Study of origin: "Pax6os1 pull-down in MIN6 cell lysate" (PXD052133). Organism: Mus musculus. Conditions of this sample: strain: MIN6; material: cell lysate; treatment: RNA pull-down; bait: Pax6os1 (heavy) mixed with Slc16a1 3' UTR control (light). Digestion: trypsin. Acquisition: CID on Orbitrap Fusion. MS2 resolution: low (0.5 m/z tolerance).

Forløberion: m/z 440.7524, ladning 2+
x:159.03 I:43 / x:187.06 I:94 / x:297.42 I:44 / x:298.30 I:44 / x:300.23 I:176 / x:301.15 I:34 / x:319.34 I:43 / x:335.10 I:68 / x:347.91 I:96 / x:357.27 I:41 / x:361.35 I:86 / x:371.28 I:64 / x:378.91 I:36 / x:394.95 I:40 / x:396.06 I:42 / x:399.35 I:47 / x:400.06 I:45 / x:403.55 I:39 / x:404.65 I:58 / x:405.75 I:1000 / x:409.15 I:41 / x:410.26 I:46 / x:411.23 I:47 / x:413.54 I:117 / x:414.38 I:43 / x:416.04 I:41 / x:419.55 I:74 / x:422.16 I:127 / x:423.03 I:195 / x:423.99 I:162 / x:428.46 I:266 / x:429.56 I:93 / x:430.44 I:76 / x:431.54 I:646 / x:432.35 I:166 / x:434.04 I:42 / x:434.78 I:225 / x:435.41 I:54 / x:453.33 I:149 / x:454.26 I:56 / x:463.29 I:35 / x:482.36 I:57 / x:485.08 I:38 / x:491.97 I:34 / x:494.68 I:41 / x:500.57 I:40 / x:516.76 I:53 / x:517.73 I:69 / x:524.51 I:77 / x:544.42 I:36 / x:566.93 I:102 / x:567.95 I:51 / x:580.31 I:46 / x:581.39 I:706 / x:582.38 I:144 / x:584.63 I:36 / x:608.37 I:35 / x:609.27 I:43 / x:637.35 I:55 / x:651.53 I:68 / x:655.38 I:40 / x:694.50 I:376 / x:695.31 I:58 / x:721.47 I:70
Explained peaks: b_2+ at 187.06 | b_3+ at 300.23 | y_8++ at 347.91 | b_4+ at 357.27 | b_5-H2O+ at 410.26 | parent-H2O++ at 431.54 | y_5+ at 453.33 | y_5+ isotope at 454.26 | y_7+ at 581.39 | y_7+ isotope at 582.38 | b_8-H2O+ at 637.35 | b_8+ at 655.38 | y_8+ at 694.50 | y_8+ isotope at 695.31
Putative peptide: DALGAGVAAK[+8.0142] [0.99]
Modifications: a heavy SILAC label on K10
Precursor error: -0.3 ppm
Intensity explained: 38%
Bonds covered: 5 of 9
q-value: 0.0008
Species: Mus musculus